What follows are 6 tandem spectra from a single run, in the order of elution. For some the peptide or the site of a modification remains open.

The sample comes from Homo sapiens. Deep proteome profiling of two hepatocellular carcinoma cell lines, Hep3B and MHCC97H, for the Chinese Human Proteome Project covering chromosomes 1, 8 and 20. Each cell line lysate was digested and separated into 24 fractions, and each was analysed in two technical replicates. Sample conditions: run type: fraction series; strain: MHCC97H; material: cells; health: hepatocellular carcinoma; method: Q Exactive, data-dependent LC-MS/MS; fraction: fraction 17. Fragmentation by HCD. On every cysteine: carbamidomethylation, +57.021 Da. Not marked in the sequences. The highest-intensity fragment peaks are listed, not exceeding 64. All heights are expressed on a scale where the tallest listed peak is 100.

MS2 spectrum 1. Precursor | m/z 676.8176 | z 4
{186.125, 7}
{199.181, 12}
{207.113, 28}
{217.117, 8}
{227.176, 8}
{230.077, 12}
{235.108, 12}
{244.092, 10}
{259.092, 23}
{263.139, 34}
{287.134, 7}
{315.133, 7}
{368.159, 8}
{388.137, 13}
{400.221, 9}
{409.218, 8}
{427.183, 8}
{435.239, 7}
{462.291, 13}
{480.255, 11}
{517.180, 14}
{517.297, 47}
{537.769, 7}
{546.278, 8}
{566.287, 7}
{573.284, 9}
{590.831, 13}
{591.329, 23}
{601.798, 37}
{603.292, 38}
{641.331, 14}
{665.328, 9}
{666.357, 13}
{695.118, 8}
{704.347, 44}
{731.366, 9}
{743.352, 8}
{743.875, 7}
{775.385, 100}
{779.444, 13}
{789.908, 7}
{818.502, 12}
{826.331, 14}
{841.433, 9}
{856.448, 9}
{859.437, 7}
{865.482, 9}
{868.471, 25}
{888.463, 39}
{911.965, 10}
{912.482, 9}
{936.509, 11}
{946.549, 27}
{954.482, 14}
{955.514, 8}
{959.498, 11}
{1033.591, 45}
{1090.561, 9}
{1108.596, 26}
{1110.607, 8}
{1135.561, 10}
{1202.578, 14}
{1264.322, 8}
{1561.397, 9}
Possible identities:
* FSCFFHYAVDNLGADAIATGHYAR selected as M+1 (90%)
Mods: only the fixed ones | Calculated mass: 2702.2336 Da | Share of listed intensity explained: 38% | Taxon: Homo sapiens
Matched peaks:
{186.125, 7} (?)
{199.181, 12} (?)
{207.113, 28} (a2)
{217.117, 8} (?)
{227.176, 8} (?)
{230.077, 12} (?)
{235.108, 12} (b2)
{244.092, 10} (internal-GAD)
{259.092, 23} (?)
{263.139, 34} (?)
{287.134, 7} (?)
{315.133, 7} (?)
{368.159, 8} (?)
{388.137, 13} (?)
{400.221, 9} (?)
{409.218, 8} (y3)
{427.183, 8} (?)
{435.239, 7} (?)
{462.291, 13} (?)
{480.255, 11} (y9(2+))
{517.180, 14} (?)
{517.297, 47} (?)
{537.769, 7} (y10(2+))
{546.278, 8} (y4)
{566.287, 7} (?)
{573.284, 9} (y11(2+))
{590.831, 13} (?)
{591.329, 23} (?)
{601.798, 37} (y12(2+))
{603.292, 38} (y5)
{641.331, 14} (?)
{665.328, 9} (?)
{666.357, 13} (?)
{695.118, 8} (?)
{704.347, 44} (y6)
{731.366, 9} (?)
{743.352, 8} (?)
{743.875, 7} (?)
{775.385, 100} (y7)
{779.444, 13} (?)
{789.908, 7} (?)
{818.502, 12} (?)
{826.331, 14} (b6)
{841.433, 9} (?)
{856.448, 9} (?)
{859.437, 7} (?)
{865.482, 9} (?)
{868.471, 25} (?)
{888.463, 39} (y8)
{911.965, 10} (?)
{912.482, 9} (?)
{936.509, 11} (?)
{946.549, 27} (?)
{954.482, 14} (?)
{955.514, 8} (?)
{959.498, 11} (y9)
{1033.591, 45} (?)
{1090.561, 9} (?)
{1108.596, 26} (?)
{1110.607, 8} (?)
{1135.561, 10} (?)
{1202.578, 14} (y12)
{1264.322, 8} (?)
{1561.397, 9} (?)

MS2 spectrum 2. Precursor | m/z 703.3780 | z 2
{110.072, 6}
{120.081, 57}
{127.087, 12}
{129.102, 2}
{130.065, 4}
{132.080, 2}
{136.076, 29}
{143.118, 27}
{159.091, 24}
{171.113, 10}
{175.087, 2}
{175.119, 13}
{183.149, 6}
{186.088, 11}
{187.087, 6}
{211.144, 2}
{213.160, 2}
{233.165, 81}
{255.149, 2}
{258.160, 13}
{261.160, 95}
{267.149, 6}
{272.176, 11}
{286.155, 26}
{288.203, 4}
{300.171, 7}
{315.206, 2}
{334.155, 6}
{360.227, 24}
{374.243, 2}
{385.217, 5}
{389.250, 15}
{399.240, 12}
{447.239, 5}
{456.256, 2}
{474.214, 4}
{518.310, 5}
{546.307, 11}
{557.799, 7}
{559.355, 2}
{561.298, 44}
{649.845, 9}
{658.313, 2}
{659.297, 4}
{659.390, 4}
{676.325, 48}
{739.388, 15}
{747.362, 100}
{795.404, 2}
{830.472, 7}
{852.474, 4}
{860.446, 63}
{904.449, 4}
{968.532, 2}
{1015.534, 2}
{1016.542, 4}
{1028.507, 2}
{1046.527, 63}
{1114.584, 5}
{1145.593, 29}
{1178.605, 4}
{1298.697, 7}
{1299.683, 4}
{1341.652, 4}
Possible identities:
* FIVWLAN(deam)GDTLR (99%)
Mods: deamidation on N7 | Calculated mass: 1404.7402 Da | Share of listed intensity explained: 76% | Taxon: Homo sapiens
Matched peaks:
{110.072, 6} (?)
{120.081, 57} (imm. F)
{127.087, 12} (?)
{129.102, 2} (?)
{130.065, 4} (?)
{132.080, 2} (?)
{136.076, 29} (?)
{143.118, 27} (?)
{159.091, 24} (imm. W)
{171.113, 10} (?)
{175.087, 2} (?)
{175.119, 13} (y1)
{183.149, 6} (?)
{186.088, 11} (?)
{187.087, 6} (?)
{211.144, 2} (?)
{213.160, 2} (internal-IV)
{233.165, 81} (a2)
{255.149, 2} (?)
{258.160, 13} (internal-VW-CO)
{261.160, 95} (b2)
{267.149, 6} (?)
{272.176, 11} (internal-WL-CO)
{286.155, 26} (internal-VW)
{288.203, 4} (y2)
{300.171, 7} (internal-WL)
{315.206, 2} (?)
{334.155, 6} (?)
{360.227, 24} (b3)
{374.243, 2} (?)
{385.217, 5} (?)
{389.250, 15} (y3)
{399.240, 12} (internal-IVW)
{447.239, 5} (?)
{456.256, 2} (?)
{474.214, 4} (?)
{518.310, 5} (a4)
{546.307, 11} (b4)
{557.799, 7} (?)
{559.355, 2} (?)
{561.298, 44} (y5)
{649.845, 9} (?)
{658.313, 2} (y6-H2O)
{659.297, 4} (y6-NH3)
{659.390, 4} (b5)
{676.325, 48} (y6)
{739.388, 15} (?)
{747.362, 100} (y7)
{795.404, 2} (?)
{830.472, 7} (?)
{852.474, 4} (?)
{860.446, 63} (y8)
{904.449, 4} (?)
{968.532, 2} (?)
{1015.534, 2} (?)
{1016.542, 4} (?)
{1028.507, 2} (y9-H2O)
{1046.527, 63} (y9)
{1114.584, 5} (?)
{1145.593, 29} (y10)
{1178.605, 4} (?)
{1298.697, 7} (?)
{1299.683, 4} (?)
{1341.652, 4} (?)

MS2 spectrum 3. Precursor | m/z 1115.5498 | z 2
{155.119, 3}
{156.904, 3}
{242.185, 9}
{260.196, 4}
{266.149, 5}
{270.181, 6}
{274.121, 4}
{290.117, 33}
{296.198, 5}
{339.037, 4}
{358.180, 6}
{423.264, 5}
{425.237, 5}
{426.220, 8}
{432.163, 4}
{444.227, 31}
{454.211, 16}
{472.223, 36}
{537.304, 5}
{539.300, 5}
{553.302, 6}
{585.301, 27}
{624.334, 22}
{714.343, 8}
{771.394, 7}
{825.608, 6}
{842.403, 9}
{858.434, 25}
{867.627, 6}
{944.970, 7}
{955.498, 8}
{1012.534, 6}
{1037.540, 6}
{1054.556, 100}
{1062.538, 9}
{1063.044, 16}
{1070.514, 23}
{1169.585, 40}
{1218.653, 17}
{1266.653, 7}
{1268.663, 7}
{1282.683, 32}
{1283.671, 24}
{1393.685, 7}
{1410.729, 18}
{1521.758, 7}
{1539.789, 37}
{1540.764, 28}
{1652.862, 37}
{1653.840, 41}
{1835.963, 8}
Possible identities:
* (ac)-MGM(ox)SIIEQLDPVSFSNYLK (65%)
* (ac)-M(ox)GMSIIEQLDPVSFSNYLK (25%)
The peaks do not settle the modification site.
Taxon: Homo sapiens
Matched peaks for the leading candidate:
{155.119, 3} (?)
{156.904, 3} (?)
{242.185, 9} (y2-H2O)
{260.196, 4} (y2)
{266.149, 5} (?)
{270.181, 6} (?)
{274.121, 4} (?)
{290.117, 33} (?)
{296.198, 5} (?)
{339.037, 4} (?)
{358.180, 6} (?)
{423.264, 5} (y3)
{425.237, 5} (internal-LDPV)
{426.220, 8} (?)
{432.163, 4} (?)
{444.227, 31} (?)
{454.211, 16} (?)
{472.223, 36} (?)
{537.304, 5} (y4)
{539.300, 5} (?)
{553.302, 6} (?)
{585.301, 27} (y10(2+))
{624.334, 22} (y5)
{714.343, 8} (?)
{771.394, 7} (y6)
{825.608, 6} (?)
{842.403, 9} (?)
{858.434, 25} (y7)
{867.627, 6} (?)
{944.970, 7} (?)
{955.498, 8} (?)
{1012.534, 6} (?)
{1037.540, 6} (y9-NH3)
{1054.556, 100} (y9)
{1062.538, 9} (?)
{1063.044, 16} (?)
{1070.514, 23} (?)
{1169.585, 40} (y10)
{1218.653, 17} (?)
{1266.653, 7} (?)
{1268.663, 7} (?)
{1282.683, 32} (y11)
{1283.671, 24} (?)
{1393.685, 7} (y12-NH3)
{1410.729, 18} (y12)
{1521.758, 7} (y13-H2O)
{1539.789, 37} (y13)
{1540.764, 28} (?)
{1652.862, 37} (y14)
{1653.840, 41} (?)
{1835.963, 8} (y16-NH3)

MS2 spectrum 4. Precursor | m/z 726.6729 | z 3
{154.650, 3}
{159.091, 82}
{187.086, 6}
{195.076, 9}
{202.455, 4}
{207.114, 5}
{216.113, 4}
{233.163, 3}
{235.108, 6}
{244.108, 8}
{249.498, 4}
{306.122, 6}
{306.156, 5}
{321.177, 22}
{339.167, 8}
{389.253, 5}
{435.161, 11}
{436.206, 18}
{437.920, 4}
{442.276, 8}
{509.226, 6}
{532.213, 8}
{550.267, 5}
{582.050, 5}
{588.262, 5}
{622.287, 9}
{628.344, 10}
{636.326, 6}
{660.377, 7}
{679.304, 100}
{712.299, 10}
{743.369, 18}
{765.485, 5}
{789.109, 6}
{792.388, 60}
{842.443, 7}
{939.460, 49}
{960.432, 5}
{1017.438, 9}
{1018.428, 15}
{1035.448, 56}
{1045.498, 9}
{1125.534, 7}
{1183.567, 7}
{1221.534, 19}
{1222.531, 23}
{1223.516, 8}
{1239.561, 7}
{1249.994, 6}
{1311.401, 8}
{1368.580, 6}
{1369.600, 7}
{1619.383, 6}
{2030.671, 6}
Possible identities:
* Q(deam)GHEPPTFTGWFLGWDSSK (55%)
* QGHEPPTFTGWFLGWDSSK selected as M+1 (30%)
Either deamidation, or the instrument picked a heavier isotope.
Taxon: Homo sapiens
Matched peaks for the leading candidate:
{154.650, 3} (?)
{159.091, 82} (imm. W)
{187.086, 6} (?)
{195.076, 9} (?)
{202.455, 4} (?)
{207.114, 5} (?)
{216.113, 4} (internal-GW-CO)
{233.163, 3} (?)
{235.108, 6} (?)
{244.108, 8} (internal-GW)
{249.498, 4} (?)
{306.122, 6} (b3-H2O)
{306.156, 5} (?)
{321.177, 22} (y3)
{339.167, 8} (?)
{389.253, 5} (?)
{435.161, 11} (b4-H2O)
{436.206, 18} (y4)
{437.920, 4} (?)
{442.276, 8} (?)
{509.226, 6} (?)
{532.213, 8} (b5-H2O)
{550.267, 5} (?)
{582.050, 5} (?)
{588.262, 5} (?)
{622.287, 9} (y5)
{628.344, 10} (?)
{636.326, 6} (?)
{660.377, 7} (?)
{679.304, 100} (y6)
{712.299, 10} (?)
{743.369, 18} (?)
{765.485, 5} (?)
{789.109, 6} (?)
{792.388, 60} (y7)
{842.443, 7} (?)
{939.460, 49} (y8)
{960.432, 5} (?)
{1017.438, 9} (?)
{1018.428, 15} (?)
{1035.448, 56} (b10-H2O)
{1045.498, 9} (?)
{1125.534, 7} (y9)
{1183.567, 7} (?)
{1221.534, 19} (b11-H2O)
{1222.531, 23} (b11-NH3)
{1223.516, 8} (?)
{1239.561, 7} (b11)
{1249.994, 6} (?)
{1311.401, 8} (?)
{1368.580, 6} (b12-H2O)
{1369.600, 7} (b12-NH3)
{1619.383, 6} (?)
{2030.671, 6} (?)

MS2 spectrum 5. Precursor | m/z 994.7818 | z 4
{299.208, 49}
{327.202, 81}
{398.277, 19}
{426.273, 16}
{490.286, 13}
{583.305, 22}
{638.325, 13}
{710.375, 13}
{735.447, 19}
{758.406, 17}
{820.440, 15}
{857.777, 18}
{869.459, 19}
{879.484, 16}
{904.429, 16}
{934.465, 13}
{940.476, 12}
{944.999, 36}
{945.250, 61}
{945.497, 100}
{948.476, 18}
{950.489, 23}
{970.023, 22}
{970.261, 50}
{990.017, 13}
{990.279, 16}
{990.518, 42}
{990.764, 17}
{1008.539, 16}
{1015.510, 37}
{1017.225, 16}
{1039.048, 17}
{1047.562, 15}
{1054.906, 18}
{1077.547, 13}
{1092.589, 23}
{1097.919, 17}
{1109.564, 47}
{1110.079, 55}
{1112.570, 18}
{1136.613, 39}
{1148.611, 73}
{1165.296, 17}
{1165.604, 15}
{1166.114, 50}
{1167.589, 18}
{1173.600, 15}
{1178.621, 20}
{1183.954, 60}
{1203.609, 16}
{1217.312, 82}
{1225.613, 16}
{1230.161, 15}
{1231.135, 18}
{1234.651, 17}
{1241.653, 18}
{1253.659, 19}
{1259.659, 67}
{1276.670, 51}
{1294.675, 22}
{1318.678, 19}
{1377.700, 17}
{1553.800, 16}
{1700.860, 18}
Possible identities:
* VVGAVGSDEKVAYLQKLGFDVVFNYKTVESLEETLK selected as M+1 (90%)
Mods: none | Calculated mass: 3974.0929 Da | Share of listed intensity explained: 47% | Taxon: Homo sapiens
Matched peaks:
{299.208, 49} (a4)
{327.202, 81} (b4)
{398.277, 19} (a5)
{426.273, 16} (b5)
{490.286, 13} (y4)
{583.305, 22} (?)
{638.325, 13} (b13(2+))
{710.375, 13} (?)
{735.447, 19} (?)
{758.406, 17} (?)
{820.440, 15} (y21(3+))
{857.777, 18} (?)
{869.459, 19} (?)
{879.484, 16} (b17(2+))
{904.429, 16} (?)
{934.465, 13} (?)
{940.476, 12} (?)
{944.999, 36} (y34(4+))
{945.250, 61} (y34(4+) 13C)
{945.497, 100} (y34(4+) 13C2)
{948.476, 18} (y8)
{950.489, 23} (?)
{970.023, 22} (?)
{970.261, 50} (?)
{990.017, 13} (precursor-H2O(4+))
{990.279, 16} (precursor-NH3(4+))
{990.518, 42} (?)
{990.764, 17} (?)
{1008.539, 16} (?)
{1015.510, 37} (?)
{1017.225, 16} (?)
{1039.048, 17} (b20(2+))
{1047.562, 15} (y9)
{1054.906, 18} (?)
{1077.547, 13} (?)
{1092.589, 23} (?)
{1097.919, 17} (?)
{1109.564, 47} (y19(2+))
{1110.079, 55} (?)
{1112.570, 18} (?)
{1136.613, 39} (?)
{1148.611, 73} (y10)
{1165.296, 17} (?)
{1165.604, 15} (?)
{1166.114, 50} (y20(2+))
{1167.589, 18} (?)
{1173.600, 15} (?)
{1178.621, 20} (?)
{1183.954, 60} (y31(3+))
{1203.609, 16} (?)
{1217.312, 82} (?)
{1225.613, 16} (?)
{1230.161, 15} (y21(2+))
{1231.135, 18} (?)
{1234.651, 17} (?)
{1241.653, 18} (?)
{1253.659, 19} (?)
{1259.659, 67} (y34(3+))
{1276.670, 51} (?)
{1294.675, 22} (?)
{1318.678, 19} (?)
{1377.700, 17} (?)
{1553.800, 16} (y13)
{1700.860, 18} (y14)

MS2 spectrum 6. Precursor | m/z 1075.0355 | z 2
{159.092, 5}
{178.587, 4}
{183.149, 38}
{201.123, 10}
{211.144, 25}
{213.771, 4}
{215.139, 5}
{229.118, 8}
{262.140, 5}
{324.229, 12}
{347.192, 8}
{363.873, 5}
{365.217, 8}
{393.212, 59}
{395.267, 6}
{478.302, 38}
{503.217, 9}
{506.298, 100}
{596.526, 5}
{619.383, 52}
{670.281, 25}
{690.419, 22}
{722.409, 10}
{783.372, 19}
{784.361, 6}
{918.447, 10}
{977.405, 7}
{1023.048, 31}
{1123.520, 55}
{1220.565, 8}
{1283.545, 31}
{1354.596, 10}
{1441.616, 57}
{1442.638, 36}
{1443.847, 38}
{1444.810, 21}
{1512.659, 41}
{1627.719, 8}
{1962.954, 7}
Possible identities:
* QALPLLASACPGWICYAEK selected as M+1 (90%)
Mods: only the fixed ones | Calculated mass: 2147.0544 Da | Share of listed intensity explained: 68% | Taxon: Homo sapiens
Matched peaks:
{159.092, 5} (imm. W)
{178.587, 4} (?)
{183.149, 38} (internal-LP-CO)
{201.123, 10} (?)
{211.144, 25} (internal-LP)
{213.771, 4} (?)
{215.139, 5} (?)
{229.118, 8} (?)
{262.140, 5} (?)
{324.229, 12} (internal-LPL)
{347.192, 8} (y3)
{363.873, 5} (?)
{365.217, 8} (?)
{393.212, 59} (b4-NH3)
{395.267, 6} (internal-ALPL)
{478.302, 38} (?)
{503.217, 9} (?)
{506.298, 100} (b5-NH3)
{596.526, 5} (?)
{619.383, 52} (b6-NH3)
{670.281, 25} (y5)
{690.419, 22} (b7-NH3)
{722.409, 10} (?)
{783.372, 19} (y6)
{784.361, 6} (?)
{918.447, 10} (y16(2+))
{977.405, 7} (?)
{1023.048, 31} (?)
{1123.520, 55} (y9)
{1220.565, 8} (?)
{1283.545, 31} (y10)
{1354.596, 10} (y11)
{1441.616, 57} (y12)
{1442.638, 36} (?)
{1443.847, 38} (?)
{1444.810, 21} (?)
{1512.659, 41} (y13)
{1627.719, 8} (?)
{1962.954, 7} (?)